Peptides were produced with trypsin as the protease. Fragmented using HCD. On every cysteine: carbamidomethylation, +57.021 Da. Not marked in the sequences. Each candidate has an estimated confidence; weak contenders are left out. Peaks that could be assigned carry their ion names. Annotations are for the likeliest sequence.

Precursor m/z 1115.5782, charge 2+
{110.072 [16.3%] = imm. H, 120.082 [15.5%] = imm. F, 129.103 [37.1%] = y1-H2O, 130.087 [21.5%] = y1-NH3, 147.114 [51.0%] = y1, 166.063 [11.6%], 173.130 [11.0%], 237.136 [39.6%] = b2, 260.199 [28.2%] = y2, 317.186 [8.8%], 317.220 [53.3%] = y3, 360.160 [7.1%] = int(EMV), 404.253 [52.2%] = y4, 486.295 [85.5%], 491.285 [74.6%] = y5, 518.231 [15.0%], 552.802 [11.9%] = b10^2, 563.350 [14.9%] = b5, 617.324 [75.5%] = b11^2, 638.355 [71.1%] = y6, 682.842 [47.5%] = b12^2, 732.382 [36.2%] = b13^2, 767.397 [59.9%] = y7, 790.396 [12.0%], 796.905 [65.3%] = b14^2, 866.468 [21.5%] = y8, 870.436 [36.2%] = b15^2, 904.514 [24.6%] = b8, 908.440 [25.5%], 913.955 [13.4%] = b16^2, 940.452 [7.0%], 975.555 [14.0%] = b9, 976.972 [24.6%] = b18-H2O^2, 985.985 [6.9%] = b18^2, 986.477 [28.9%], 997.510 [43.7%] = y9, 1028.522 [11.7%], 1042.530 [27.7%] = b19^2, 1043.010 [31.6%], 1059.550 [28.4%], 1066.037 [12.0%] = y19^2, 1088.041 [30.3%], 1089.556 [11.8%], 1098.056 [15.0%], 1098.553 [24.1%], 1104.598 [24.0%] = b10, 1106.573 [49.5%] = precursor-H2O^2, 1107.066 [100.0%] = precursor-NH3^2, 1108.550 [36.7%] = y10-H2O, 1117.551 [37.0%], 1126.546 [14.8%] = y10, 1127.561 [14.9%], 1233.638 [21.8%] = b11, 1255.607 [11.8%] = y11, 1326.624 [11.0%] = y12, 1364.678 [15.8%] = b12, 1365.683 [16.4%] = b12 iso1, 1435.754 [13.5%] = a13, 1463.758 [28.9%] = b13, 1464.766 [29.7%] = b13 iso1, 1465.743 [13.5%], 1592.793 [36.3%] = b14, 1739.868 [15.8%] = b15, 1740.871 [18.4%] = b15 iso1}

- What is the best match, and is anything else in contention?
  VHGLRNVQAEEMVEFSSGLK
Conf.: very high, 99%

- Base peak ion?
  Assignment for m/z 1107.066: precursor-NH3^2, i.e. the whole peptide after loss of ammonia.

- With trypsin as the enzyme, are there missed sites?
  Total missed: 1 (after R5).

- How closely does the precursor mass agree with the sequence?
  Computed m/z 1115.5679, giving +9.3 ppm error.